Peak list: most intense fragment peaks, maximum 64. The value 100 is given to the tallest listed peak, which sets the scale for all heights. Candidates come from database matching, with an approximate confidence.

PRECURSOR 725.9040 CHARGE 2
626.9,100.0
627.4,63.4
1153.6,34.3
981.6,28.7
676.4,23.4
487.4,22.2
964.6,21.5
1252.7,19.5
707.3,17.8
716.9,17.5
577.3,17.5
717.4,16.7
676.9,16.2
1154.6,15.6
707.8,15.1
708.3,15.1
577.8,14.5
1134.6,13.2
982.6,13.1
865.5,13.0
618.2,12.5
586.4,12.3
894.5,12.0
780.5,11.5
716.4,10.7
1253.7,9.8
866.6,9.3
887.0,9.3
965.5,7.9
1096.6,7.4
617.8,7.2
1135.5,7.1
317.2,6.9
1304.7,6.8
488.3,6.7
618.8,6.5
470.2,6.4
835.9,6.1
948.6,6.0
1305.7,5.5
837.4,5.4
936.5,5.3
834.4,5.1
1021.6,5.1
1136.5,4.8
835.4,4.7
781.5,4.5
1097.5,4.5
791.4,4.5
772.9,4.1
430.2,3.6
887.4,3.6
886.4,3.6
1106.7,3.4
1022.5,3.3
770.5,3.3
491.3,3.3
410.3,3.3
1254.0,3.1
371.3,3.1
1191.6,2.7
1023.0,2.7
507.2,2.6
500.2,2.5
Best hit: VVVGDSNGHVGLGIK
Chance of being right: 99%
Other possibilities: none found
Mods: none
Elemental formula: C63H107N19O20
Mass error: -0.4 ppm
Intensity explained: 63%
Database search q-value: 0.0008
Species: Saccharomyces cerevisiae
Neutral mass: 1449.793 Da
Specificity: one end was not made by the enzyme
Residues the ladder does not order: G8-H9
Assigned peaks: y3 at 317.2, y4 at 430.2, y5 at 487.4, y6 at 586.4, y8 at 780.5, y9 at 894.5, y10 at 981.6, y10^2+ at 491.3, y11 at 1096.6, y12 at 1153.6, y12^2+ at 577.3, y13 at 1252.7, y13^2+ at 626.9, y14^2+ at 676.4, b5 at 470.2, b9 at 865.5, b10 at 964.6, b11 at 1021.6, b12 at 1134.6, b13 at 1191.6, b14 at 1304.7, a10 at 936.5, a12 at 1106.7, prec-H2O^2+ at 716.9, y5 iso1 at 488.3, y8 iso1 at 781.5, b9 iso1 at 866.6, b10 iso1 at 965.5, y10 iso1 at 982.6, b11 iso1 at 1022.5, y11 iso1 at 1097.5, y12 iso1 at 1154.6, y13 iso1 at 1253.7, b14 iso1 at 1305.7

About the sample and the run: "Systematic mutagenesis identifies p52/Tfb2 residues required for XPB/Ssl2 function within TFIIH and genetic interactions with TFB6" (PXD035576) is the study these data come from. organism=Saccharomyces cerevisiae. Recorded for this sample: material: Rad3-protein A immunoprecipitate (TFIIH) from whole-cell extract; medium: CSM minus leucine; extract: IgG pull-down, TEV elution, trypsin digest. enzyme=trypsin. Source instrument: Orbitrap Eclipse. Low-resolution MS/MS; allow 0.5 m/z on fragment masses.